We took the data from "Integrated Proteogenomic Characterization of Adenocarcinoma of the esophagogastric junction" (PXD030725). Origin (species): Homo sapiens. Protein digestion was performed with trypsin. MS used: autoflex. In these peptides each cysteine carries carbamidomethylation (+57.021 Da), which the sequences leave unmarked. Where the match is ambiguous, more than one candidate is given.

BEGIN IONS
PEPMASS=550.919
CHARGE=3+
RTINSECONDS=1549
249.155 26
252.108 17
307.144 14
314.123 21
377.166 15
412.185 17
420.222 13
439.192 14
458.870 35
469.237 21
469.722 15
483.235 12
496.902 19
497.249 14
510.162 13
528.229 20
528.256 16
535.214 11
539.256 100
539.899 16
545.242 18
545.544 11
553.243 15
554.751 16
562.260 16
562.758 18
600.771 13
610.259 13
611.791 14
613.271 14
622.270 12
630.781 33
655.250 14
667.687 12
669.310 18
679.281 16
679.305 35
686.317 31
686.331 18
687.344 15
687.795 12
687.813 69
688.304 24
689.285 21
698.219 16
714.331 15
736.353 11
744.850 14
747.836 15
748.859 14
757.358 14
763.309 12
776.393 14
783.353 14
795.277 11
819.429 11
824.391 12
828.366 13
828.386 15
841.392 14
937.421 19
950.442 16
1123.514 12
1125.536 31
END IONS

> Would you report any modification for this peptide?
Modifications to report: none.

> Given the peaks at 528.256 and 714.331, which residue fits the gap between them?
Spacing 186.075 -> tryptophan (W), residue mass 186.079.

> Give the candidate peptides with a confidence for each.
  YLNHWNHFGSGYR - high, 99%

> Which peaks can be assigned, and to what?
- 539.256: y5
- 686.331: y6
- 937.421: y8
- 1123.514: y9
- 562.260: y9++
- 630.781: y10++
- 687.813: y11++
- 528.256: b4
- 714.331: b5
- 828.386: b6
- 669.310: y6-NH3
- 553.243: y9-H2O++
- 622.270: y10-NH3++
- 679.305: y11-NH3++
- 545.242: precursor-NH3+++
- 562.758: y9++ M+1

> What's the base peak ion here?
m/z 539.256: y5, the last 5 residues (GSGYR), charge 1+.

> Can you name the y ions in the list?
y5, y6, y8, y9, y10 and y11.

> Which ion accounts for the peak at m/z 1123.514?
The peak at m/z 1123.514 is y9: the last 9 residues (WNHFGSGYR), charge 1+.